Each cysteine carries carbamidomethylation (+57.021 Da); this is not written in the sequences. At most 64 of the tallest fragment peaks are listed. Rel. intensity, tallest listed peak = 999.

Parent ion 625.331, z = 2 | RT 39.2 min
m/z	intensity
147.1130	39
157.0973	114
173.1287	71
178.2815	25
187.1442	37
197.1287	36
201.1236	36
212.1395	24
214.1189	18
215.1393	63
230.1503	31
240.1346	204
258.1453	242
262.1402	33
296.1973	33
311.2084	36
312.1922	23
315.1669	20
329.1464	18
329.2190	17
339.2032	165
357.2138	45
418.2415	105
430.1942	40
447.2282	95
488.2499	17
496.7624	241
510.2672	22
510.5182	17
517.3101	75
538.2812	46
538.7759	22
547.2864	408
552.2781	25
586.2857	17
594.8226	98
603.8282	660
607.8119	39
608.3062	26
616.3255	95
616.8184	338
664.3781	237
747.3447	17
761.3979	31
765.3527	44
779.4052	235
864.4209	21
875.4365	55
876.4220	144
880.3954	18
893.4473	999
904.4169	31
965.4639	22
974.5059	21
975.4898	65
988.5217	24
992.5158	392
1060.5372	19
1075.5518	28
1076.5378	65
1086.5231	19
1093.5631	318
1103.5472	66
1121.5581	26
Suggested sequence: [+43.0058]-LTVNDFVRDK [0.65]; anything else [0.35]
Measured neutral mass: 1248.647 Da
Matched peaks:
147.1130,y1
157.0973,b1
173.1287,TV-CO internal
201.1236,TV internal
214.1189,VN internal
230.1503,a2
240.1346,b2-H2O
258.1453,b2
262.1402,y2
315.1669,TVN internal
329.1464,VND internal
329.2190,a3
339.2032,b3-H2O
357.2138,b3
418.2415,y3
430.1942,TVND internal
447.2282,y7 2+
488.2499,y8-NH3 2+
496.7624,y8 2+
517.3101,y4
538.2812,y9-H2O 2+
538.7759,y9-NH3 2+
547.2864,y9 2+
552.2781,b9 2+
586.2857,b5
616.3255,p-H2O 2+
616.8184,p-NH3 2+
664.3781,y5
761.3979,y6-H2O
779.4052,y6
875.4365,y7-H2O
876.4220,y7-NH3
893.4473,y7
974.5059,y8-H2O
975.4898,y8-NH3
988.5217,b8
992.5158,y8
1075.5518,y9-H2O
1076.5378,y9-NH3
1086.5231,b9-NH3
1093.5631,y9
1103.5472,b9

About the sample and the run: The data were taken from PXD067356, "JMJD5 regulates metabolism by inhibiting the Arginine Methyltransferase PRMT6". Species listed for the study: Homo sapiens and Mus musculus. The sample: genotype: JMJD5 wild type. The peptides come from proteins digested with trypsin. MS2 spectra: HCD, acquired on Orbitrap Fusion Lumos.